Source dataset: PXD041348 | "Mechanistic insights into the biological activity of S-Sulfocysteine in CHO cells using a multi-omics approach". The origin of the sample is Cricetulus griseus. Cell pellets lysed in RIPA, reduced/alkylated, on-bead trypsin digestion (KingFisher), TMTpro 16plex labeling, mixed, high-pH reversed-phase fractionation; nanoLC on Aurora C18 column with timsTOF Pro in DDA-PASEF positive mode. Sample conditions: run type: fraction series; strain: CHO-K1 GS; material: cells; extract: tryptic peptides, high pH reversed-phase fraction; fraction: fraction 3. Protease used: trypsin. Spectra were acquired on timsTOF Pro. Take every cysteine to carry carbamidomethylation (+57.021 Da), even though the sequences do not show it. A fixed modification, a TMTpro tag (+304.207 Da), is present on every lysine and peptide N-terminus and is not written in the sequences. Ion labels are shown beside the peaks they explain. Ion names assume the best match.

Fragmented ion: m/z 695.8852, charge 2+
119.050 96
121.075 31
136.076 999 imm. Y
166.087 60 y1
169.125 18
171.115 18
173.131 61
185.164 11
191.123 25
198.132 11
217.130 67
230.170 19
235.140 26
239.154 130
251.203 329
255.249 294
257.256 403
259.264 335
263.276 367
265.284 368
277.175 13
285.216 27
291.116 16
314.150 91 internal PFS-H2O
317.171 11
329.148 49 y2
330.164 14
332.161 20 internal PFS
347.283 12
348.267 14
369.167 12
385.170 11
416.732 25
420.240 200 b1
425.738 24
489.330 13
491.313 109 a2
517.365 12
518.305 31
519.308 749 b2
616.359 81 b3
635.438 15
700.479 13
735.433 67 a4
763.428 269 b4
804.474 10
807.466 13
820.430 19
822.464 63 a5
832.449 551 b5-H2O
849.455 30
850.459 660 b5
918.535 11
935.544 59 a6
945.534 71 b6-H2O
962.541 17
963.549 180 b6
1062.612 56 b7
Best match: DVPFSIVYF [high]
Mods: only the fixed ones
Molecular formula: C63[13C]7H100N10[15N]2O17
Precursor error: +3.8 ppm
Share of listed intensity explained: 59%
Cleavages seen: 8 of 8
Precursor neutral mass: 1389.756 Da